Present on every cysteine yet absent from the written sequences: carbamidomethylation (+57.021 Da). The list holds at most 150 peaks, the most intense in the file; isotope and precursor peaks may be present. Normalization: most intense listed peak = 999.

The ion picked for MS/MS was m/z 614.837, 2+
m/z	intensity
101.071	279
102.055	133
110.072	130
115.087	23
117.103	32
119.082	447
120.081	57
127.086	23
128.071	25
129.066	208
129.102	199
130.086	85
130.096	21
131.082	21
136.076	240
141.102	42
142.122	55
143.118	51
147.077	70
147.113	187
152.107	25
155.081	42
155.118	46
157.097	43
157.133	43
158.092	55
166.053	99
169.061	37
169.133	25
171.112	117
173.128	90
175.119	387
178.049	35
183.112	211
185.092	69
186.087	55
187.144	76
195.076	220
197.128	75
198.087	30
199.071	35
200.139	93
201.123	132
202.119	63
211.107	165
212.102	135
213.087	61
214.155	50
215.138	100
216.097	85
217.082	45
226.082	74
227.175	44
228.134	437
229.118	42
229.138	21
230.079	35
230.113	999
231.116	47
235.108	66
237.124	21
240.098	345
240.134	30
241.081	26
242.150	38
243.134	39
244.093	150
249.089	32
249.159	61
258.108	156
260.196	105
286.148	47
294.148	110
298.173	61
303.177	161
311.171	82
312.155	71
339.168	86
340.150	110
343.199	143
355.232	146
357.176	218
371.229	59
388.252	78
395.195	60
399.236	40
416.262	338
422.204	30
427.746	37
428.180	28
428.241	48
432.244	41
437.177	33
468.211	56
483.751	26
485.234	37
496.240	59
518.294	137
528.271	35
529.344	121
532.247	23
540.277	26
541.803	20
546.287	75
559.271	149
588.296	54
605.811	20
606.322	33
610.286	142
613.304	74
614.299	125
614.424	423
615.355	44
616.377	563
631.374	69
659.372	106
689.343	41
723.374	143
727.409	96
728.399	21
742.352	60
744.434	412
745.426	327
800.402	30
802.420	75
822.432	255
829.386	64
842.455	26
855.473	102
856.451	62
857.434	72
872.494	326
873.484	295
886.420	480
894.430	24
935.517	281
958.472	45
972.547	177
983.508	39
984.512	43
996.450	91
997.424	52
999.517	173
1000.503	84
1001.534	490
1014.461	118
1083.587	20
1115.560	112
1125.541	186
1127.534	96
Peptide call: LNEQQSILQR (99%)
Chemical formula: C51H89N17O18; Bonds covered: 7 of 9; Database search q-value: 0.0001; Order not fixed by the main ion series: L1-N2, Q5-S6
Peak assignments: [(1001.53, "y8"), (228.13, "b2"), (744.43, "y6"), (175.12, "y1"), (416.26, "y3"), (872.49, "y7"), (101.07, "imm(Q)"), (357.18, "b3"), (211.11, "b2-NH3"), (303.18, "y2"), (355.23, "internal ILQ"), (102.06, "imm(E)"), (529.34, "y4"), (340.15, "b3-NH3"), (855.47, "y7-NH3"), (727.41, "y6-NH3"), (200.14, "a2"), (339.17, "b3-H2O"), (468.21, "b4-NH3"), (158.09, "y1-NH3"), (428.24, "y7-NH3²⁺"), (286.15, "y2-NH3"), (984.51, "y8-NH3"), (399.24, "y3-NH3"), (485.23, "b4"), (427.75, "y7-H2O²⁺"), (606.32, "prec-NH3²⁺"), (229.14, "b2 iso1")]

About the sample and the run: Organism(s): Danio rerio. Sample conditions: material: larval heads. The enzyme used for digestion was trypsin. Measured on Q Exactive. The software merged each recognised isotope cluster into one peak at charge 1.